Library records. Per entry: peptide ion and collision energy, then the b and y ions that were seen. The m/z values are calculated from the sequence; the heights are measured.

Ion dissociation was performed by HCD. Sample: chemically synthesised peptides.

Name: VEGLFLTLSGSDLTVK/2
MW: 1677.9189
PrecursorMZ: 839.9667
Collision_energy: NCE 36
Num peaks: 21
147.113 117 y1
229.118 543 b2
246.181 116 y2
286.140 999 b3
347.229 231 y3
399.224 86 b4
460.313 230 y4
546.292 39 b5
575.340 77 y5
659.376 10 b6
662.372 75 y6
697.401 10 y13^2
719.393 247 y7
760.424 9 b7
806.425 441 y8
919.509 286 y9
1020.557 471 y10
1133.641 243 y11
1280.710 213 y12
1393.794 6 y13
1450.815 35 y14

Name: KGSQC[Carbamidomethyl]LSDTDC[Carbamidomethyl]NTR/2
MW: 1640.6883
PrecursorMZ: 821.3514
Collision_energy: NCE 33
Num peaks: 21
175.119 302 y1
186.124 80 b2
273.156 109 b3
276.167 88 y2
390.210 106 y3
401.214 76 b4
550.240 661 y4
561.245 83 b5
665.267 119 y5
674.329 175 b6
757.304 58 y13^2
761.361 83 b7
766.315 629 y6
876.388 361 b8
881.342 286 y7
968.374 999 y8
1081.458 472 y9
1092.463 303 b10
1241.489 435 y10
1456.579 132 y12
1513.601 476 y13

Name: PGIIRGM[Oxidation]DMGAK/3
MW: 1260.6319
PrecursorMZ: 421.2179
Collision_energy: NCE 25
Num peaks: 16
147.113 105 y1
155.081 90 b2
218.150 17 y2
268.166 25 b3
269.179 7 b5^2
275.171 61 y3
406.212 168 y4
428.721 154 b8^2
441.202 7 y8^2
494.241 10 b9^2
497.744 129 y9^2
522.752 62 b10^2
554.286 192 y10^2
558.270 26 b11^2
582.797 999 y11^2
1044.496 10 b10

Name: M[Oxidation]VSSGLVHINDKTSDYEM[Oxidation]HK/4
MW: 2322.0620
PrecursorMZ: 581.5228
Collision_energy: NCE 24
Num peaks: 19
147.113 33 y1
247.111 128 b2
334.143 18 b3
362.160 18 y5^2
414.208 28 b8^2
534.259 13 b15^3
545.247 47 y13^3
577.761 97 y9^2
578.270 67 y14^3
634.972 80 y16^3
663.983 151 y17^3
692.993 999 y18^3
723.313 44 y5
726.016 111 y19^3
748.838 44 y12^2
817.367 58 y13^2
838.340 13 y6
866.902 19 y14^2
925.372 22 y7

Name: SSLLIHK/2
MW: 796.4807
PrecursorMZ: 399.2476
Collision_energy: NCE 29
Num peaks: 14
147.113 190 y1
175.071 526 b2
255.674 26 y4^2
284.172 995 y2
288.155 170 b3
312.216 234 y5^2
355.732 229 y6^2
397.256 550 y3
401.239 89 b4
510.340 999 y4
514.324 10 b5
623.424 804 y5
651.382 33 b6
710.456 219 y6

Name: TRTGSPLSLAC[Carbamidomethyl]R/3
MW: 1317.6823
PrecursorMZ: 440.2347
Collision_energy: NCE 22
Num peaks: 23
175.119 18 y1
203.597 10 y3^2
252.132 12 b5^2
258.156 4 b2
260.139 77 y4^2
300.659 837 b6^2
303.655 102 y5^2
335.150 87 y2
357.201 117 b7^2
400.717 176 b8^2
406.187 594 y3
408.723 62 y7^2
416.225 4 b4
457.259 25 b9^2
492.777 10 b10^2
503.257 357 b5
519.271 273 y4
600.310 8 b6
606.303 999 y5
713.394 221 b7
719.387 60 y6
800.426 122 b8
913.510 7 b9

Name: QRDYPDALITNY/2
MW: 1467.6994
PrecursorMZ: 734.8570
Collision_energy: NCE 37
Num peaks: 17
182.081 132 y1
285.167 48 b2
296.124 143 y2
388.172 91 b6^2
397.172 29 y3
400.194 183 b3
423.691 136 b7^2
480.233 39 b8^2
563.257 159 b4
587.299 8 b10^2
660.310 18 b5
775.337 999 b6
846.374 977 b7
959.458 898 b8
1072.542 111 b9
1173.590 25 b10
1287.633 8 b11

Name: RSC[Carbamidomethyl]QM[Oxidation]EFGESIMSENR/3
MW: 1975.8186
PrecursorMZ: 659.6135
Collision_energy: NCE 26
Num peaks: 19
175.119 73 y1
289.162 49 y2
340.136 50 b5^2
404.657 90 b6^2
505.237 494 y4
506.702 71 b8^2
532.230 91 b4
571.224 102 b9^2
614.740 85 b10^2
636.277 999 y5
679.265 78 b5
749.361 296 y6
808.308 317 b6
836.393 358 y7
955.376 197 b7
965.436 58 y8
1022.457 293 y9
1141.440 65 b9
1228.472 95 b10

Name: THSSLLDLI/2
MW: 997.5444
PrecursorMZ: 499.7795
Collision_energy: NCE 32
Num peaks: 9
132.102 497 y1
239.114 297 b2
245.186 136 y2
326.146 128 b3
413.178 77 b4
526.262 265 b5
639.346 172 b6
754.373 999 b7
867.457 142 b8

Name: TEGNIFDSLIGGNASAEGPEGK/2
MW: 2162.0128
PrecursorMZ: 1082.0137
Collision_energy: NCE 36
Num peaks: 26
147.113 24 y1
204.134 256 y2
231.098 397 b2
288.119 124 b3
333.177 26 y3
402.162 311 b4
430.230 368 y4
487.251 999 y5
515.246 150 b5
616.294 321 y6
662.314 22 b6
687.331 233 y7
774.363 205 y8
777.341 11 b7
845.400 100 y9
864.373 15 b8
959.443 59 y10
977.457 10 b9
1016.464 79 y11
1073.486 318 y12
1090.542 4 b10
1186.570 124 y13
1299.654 31 y14
1386.686 39 y15
1501.713 26 y16
1648.781 23 y17

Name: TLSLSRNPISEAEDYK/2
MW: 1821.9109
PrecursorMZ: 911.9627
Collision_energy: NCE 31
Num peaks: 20
147.113 448 y1
215.139 146 b2
302.171 84 b3
310.176 800 y2
425.203 259 y3
554.246 100 y4
625.283 192 y5
772.431 248 b7
804.897 116 y14^2
841.357 265 y7
861.439 52 y15^2
982.568 292 b9
1051.494 94 y9
1069.600 120 b10
1198.643 259 b11
1269.680 110 b12
1398.722 272 b13
1513.749 999 b14
1521.754 56 y13
1676.813 168 b15